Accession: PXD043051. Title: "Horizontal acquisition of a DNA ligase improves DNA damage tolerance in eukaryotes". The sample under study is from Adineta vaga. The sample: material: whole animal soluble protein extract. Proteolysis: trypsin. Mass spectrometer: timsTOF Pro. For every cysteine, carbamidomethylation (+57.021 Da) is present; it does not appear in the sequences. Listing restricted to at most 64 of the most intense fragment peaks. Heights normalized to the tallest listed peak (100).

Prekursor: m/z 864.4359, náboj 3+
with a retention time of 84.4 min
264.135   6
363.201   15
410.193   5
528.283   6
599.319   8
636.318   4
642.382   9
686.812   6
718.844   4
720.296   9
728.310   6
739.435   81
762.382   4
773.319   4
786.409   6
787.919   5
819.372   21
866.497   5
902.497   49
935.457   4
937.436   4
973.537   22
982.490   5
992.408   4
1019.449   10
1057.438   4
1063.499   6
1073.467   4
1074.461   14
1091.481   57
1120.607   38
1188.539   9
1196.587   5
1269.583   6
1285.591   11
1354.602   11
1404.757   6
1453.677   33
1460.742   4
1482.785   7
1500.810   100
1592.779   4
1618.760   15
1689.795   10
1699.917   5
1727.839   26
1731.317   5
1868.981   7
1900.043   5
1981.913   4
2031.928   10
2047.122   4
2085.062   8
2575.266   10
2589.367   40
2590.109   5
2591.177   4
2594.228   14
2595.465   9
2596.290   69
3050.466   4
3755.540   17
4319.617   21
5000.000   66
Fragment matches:
642.382,y6
739.435,y7
902.497,y8
973.537,y9
1120.607,y10
1500.810,y14
720.296,b6
819.372,b7
1091.481,b10
1188.539,b11
1285.591,b12
1618.760,b15
1689.795,b16
1073.467,b10-H2O
1074.461,b10-NH3
1354.602,b13-H2O
1453.677,b14-H2O
528.283,int. PPSVF
599.319,int. PPSVFA
Top hit: MPNVDYVSNAPPSVFAYPPALVDK, 90%
Modifications: none; Molecular formula: C120H179N27O35S; Bonds covered: 10 of 23; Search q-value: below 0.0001; Measured neutral mass: 2590.286 Da